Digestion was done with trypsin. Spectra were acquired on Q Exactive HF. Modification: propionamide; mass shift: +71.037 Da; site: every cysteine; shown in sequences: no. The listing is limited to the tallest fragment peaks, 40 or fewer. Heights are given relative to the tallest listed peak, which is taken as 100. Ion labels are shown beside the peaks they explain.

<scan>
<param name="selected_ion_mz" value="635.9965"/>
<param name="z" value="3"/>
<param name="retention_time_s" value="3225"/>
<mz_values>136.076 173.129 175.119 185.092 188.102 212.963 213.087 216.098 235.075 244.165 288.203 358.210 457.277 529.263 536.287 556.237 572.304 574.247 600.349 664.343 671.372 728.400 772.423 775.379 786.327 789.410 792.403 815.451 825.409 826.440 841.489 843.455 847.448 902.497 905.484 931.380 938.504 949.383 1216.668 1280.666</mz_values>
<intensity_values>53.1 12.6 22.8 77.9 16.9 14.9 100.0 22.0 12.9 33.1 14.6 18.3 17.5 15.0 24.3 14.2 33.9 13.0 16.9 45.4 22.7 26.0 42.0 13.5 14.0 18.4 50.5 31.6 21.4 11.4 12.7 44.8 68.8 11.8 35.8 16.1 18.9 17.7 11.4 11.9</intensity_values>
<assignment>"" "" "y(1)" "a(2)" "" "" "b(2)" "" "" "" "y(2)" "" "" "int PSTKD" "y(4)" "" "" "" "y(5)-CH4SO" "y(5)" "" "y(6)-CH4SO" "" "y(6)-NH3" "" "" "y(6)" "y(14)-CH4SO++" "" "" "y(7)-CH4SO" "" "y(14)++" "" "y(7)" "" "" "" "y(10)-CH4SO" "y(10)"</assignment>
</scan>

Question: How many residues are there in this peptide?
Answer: Residues: 16.

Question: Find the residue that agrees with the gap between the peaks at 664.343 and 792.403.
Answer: The two peaks differ by 128.060; this matches glutamine (Q), residue mass 128.059.

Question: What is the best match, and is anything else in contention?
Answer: PDPSTKDFLLQQTM(+15.99)LR (near certain)